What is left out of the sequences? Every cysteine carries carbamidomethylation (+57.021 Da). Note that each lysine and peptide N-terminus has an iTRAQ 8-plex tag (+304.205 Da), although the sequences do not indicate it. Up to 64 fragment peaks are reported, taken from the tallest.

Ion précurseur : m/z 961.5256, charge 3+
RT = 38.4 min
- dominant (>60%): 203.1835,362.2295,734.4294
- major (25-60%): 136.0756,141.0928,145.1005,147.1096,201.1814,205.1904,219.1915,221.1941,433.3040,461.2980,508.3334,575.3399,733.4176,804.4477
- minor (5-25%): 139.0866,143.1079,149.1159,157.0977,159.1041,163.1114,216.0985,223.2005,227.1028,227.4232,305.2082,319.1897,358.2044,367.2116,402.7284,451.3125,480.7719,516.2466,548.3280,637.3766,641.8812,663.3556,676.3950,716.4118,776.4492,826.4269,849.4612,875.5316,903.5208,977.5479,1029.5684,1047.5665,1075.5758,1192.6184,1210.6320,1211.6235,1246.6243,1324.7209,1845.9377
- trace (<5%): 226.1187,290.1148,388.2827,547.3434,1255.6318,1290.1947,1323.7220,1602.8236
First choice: GVNTGAVGSYIYDKDPEGK, almost certain
Mods: only the fixed ones; Chemical formula: C107[13C]21H204N31[15N]3O40; Theoretical neutral mass: 2881.5590 Da; Precursor mass error: -1.4 ppm; Matched intensity: 53%; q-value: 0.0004; Residues whose order the peaks leave open: G8-S9, Y12-K14
Fragment assignments:
- 734.4294: y4+
- 362.2295: b1+
- 804.4477: b6+
- 461.2980: b2+
- 136.0756: Y immonium
- 575.3399: b3+
- 508.3334: y2+
- 733.4176: b5+
- 433.3040: a2+
- 305.2082: tag ion
- 903.5208: b7+
- 548.3280: internal-DK
- 776.4492: a6+
- 451.3125: y1+
- 1029.5684: b9-H2O+
- 157.0977: internal-VG
- 676.3950: b4+
- 1047.5665: b9+
- 849.4612: y5+
- 1211.6235: y17++
- 1075.5758: y14++
- 1210.6320: b10+
- 663.3556: internal-DKD
- 319.1897: y3++
- 1192.6184: b10-H2O+
- 1324.7209: b11+ M+1
- 716.4118: y4-H2O+
- 637.3766: y3+
- 216.0985: internal-NT
- 227.1028: internal-PE
- 1323.7220: b11+
- 547.3434: a3+

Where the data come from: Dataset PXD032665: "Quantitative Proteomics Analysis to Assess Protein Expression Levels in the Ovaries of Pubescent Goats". Taxonomy: Capra hircus. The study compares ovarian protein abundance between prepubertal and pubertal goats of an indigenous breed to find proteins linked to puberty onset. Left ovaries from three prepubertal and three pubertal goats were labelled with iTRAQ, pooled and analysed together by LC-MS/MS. Sample details: strain: Anhui white goat; material: ovary; itraq mix: prepubertal and pubertal ovaries. Protease used: trypsin. The data come from Q Exactive HF.